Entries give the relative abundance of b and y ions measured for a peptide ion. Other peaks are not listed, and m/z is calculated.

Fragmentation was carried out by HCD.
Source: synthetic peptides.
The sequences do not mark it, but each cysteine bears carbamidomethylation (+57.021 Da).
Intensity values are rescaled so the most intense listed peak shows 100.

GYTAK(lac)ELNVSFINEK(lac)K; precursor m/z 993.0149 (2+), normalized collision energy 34
147.113 | 12 [y1+]
221.092 | 17 [b2+]
322.140 | 40 [b3+]
347.229 | 53 [y2+]
393.177 | 5 [b4+]
476.271 | 16 [y3+]
590.314 | 68 [y4+]
593.293 | 11 [b5+]
703.398 | 33 [y5+]
722.336 | 9 [b6+]
835.420 | 6 [b7+]
850.467 | 27 [y6+]
937.499 | 100 [y7+]
1036.567 | 29 [y8+]
1048.531 | 6 [b9+]
1150.610 | 39 [y9+]
1263.694 | 43 [y10+]
1392.737 | 41 [y11+]
1592.853 | 16 [y12+]
1663.890 | 7 [y13+]

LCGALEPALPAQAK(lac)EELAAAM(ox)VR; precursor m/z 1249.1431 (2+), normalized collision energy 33
175.119 | 100 [y1+]
331.143 | 43 [b3+]
421.223 | 17 [y3+]
492.260 | 13 [y4+]
563.297 | 19 [y5+]
747.418 | 18 [y7+]
786.906 | 26 [y14++]
876.461 | 18 [y8+]
967.998 | 19 [b18++]
1005.503 | 20 [y9+]
1205.620 | 15 [y10+]
1276.657 | 17 [y11+]
1572.805 | 96 [y14+]
1853.979 | 34 [y17+]

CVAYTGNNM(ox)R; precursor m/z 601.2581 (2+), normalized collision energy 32
175.119 | 21 [y1+]
322.154 | 3 [y2+]
354.658 | 1 [y6++]
436.190 | 4 [y7++]
436.197 | 4 [y3+]
494.207 | 7 [b4+]
550.240 | 8 [y4+]
607.262 | 46 [y5+]
652.276 | 1 [b6+]
708.309 | 73 [y6+]
766.319 | 7 [b7+]
871.373 | 43 [y7+]
942.410 | 100 [y8+]
1041.478 | 2 [y9+]

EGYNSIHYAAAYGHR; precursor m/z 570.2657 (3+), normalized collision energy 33
156.593 | 3 [y2++]
175.119 | 41 [y1+]
185.103 | 4 [y3++]
187.071 | 8 [b2+]
266.635 | 24 [y4++]
302.154 | 12 [y5++]
312.178 | 10 [y2+]
337.672 | 7 [y6++]
350.135 | 2 [b3+]
369.199 | 74 [y3+]
454.722 | 3 [y8++]
518.230 | 1 [b9++]
523.252 | 80 [y9++]
532.263 | 85 [y4+]
579.794 | 10 [y10++]
603.300 | 74 [y5+]
623.310 | 26 [y11++]
674.337 | 78 [y6+]
680.331 | 35 [y12++]
745.374 | 88 [y7+]
761.863 | 11 [y13++]
790.374 | 10 [y14++]
801.353 | 3 [b7+]
908.437 | 100 [y8+]
964.416 | 1 [b8+]
1035.453 | 2 [b9+]
1045.496 | 40 [y9+]
1158.580 | 2 [y10+]
1245.612 | 2 [y11+]

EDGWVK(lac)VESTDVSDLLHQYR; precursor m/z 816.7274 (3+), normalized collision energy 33
175.119 | 25 [y1+]
245.077 | 9 [b2+]
302.098 | 27 [b3+]
302.154 | 5 [y4++]
338.182 | 25 [y2+]
358.696 | 2 [y5++]
415.238 | 2 [y6++]
466.241 | 42 [y3+]
472.751 | 3 [y7++]
488.178 | 26 [b4+]
508.240 | 2 [b8++]
516.267 | 12 [y8++]
565.801 | 10 [y9++]
587.246 | 15 [b5+]
603.300 | 78 [y4+]
623.315 | 8 [y10++]
673.839 | 10 [y11++]
716.384 | 38 [y5+]
717.355 | 19 [y12++]
781.876 | 32 [y13++]
787.362 | 8 [b6+]
829.468 | 44 [y6+]
831.410 | 45 [y14++]
886.430 | 2 [b7+]
931.468 | 37 [y15++]
944.495 | 26 [y7+]
981.002 | 13 [y16++]
1015.473 | 4 [b8+]
1031.527 | 100 [y8+]
1130.595 | 40 [y9+]
1245.622 | 37 [y10+]
1346.670 | 23 [y11+]
1433.702 | 47 [y12+]
1562.745 | 46 [y13+]
1661.813 | 18 [y14+]

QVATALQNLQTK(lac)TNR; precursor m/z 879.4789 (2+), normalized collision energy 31
175.119 | 34 [y1+]
228.134 | 78 [b2+]
289.162 | 25 [y2+]
299.171 | 43 [b3+]
390.210 | 50 [y3+]
400.219 | 9 [b4+]
471.256 | 13 [b5+]
584.340 | 9 [b6+]
587.812 | 1 [y9++]
590.326 | 28 [y4+]
691.373 | 56 [y5+]
712.399 | 3 [b7+]
735.402 | 1 [b13++]
792.423 | 2 [b14++]
819.432 | 56 [y6+]
826.442 | 1 [b8+]
932.516 | 50 [y7+]
939.526 | 2 [b9+]
1046.559 | 86 [y8+]
1168.632 | 1 [b11+]
1174.617 | 100 [y9+]
1287.702 | 59 [y10+]
1358.739 | 45 [y11+]
1368.748 | 1 [b12+]
1459.786 | 35 [y12+]
1469.796 | 1 [b13+]
1530.823 | 49 [y13+]
1583.839 | 1 [b14+]
1629.892 | 1 [y14+]

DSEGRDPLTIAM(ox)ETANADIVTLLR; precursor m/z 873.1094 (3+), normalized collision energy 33
175.119 | 29 [y1+]
203.066 | 3 [b2+]
288.203 | 14 [y2+]
379.159 | 1 [b7++]
401.287 | 13 [y3+]
435.701 | 3 [b8++]
486.225 | 18 [b9++]
502.335 | 39 [y4+]
542.767 | 9 [b10++]
545.231 | 9 [b5+]
578.286 | 16 [b11++]
601.403 | 39 [y5+]
651.803 | 4 [b12++]
660.258 | 35 [b6+]
714.487 | 50 [y6+]
716.325 | 3 [b13++]
757.311 | 3 [b7+]
766.849 | 1 [b14++]
802.367 | 1 [b15++]
829.514 | 71 [y7+]
870.395 | 46 [b8+]
894.907 | 6 [b17++]
900.551 | 52 [y8+]
971.443 | 67 [b9+]
979.535 | 1 [y18++]
1014.594 | 100 [y9+]
1084.527 | 60 [b10+]
1085.631 | 99 [y10+]
1155.564 | 69 [b11+]
1186.679 | 73 [y11+]
1302.599 | 13 [b12+]
1315.722 | 40 [y12+]
1431.642 | 7 [b13+]
1462.757 | 11 [y13+]
1532.690 | 2 [b14+]
1533.794 | 6 [y14+]
1603.727 | 2 [b15+]

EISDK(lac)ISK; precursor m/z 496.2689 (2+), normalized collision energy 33
147.113 | 29 [y1+]
234.145 | 46 [y2+]
243.134 | 6 [b2+]
347.229 | 24 [y3+]
375.206 | 10 [y6++]
547.345 | 32 [y4+]
662.372 | 24 [y5+]
749.404 | 100 [y6+]
758.393 | 1 [b6+]
862.488 | 3 [y7+]

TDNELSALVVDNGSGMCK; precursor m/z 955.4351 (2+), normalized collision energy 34
147.113 | 94 [y1+]
217.082 | 37 [b2+]
307.143 | 49 [y2+]
868.329 | 83 [y8+]
967.397 | 100 [y9+]
1066.466 | 87 [y10+]
1179.550 | 58 [y11+]
1250.587 | 86 [y12+]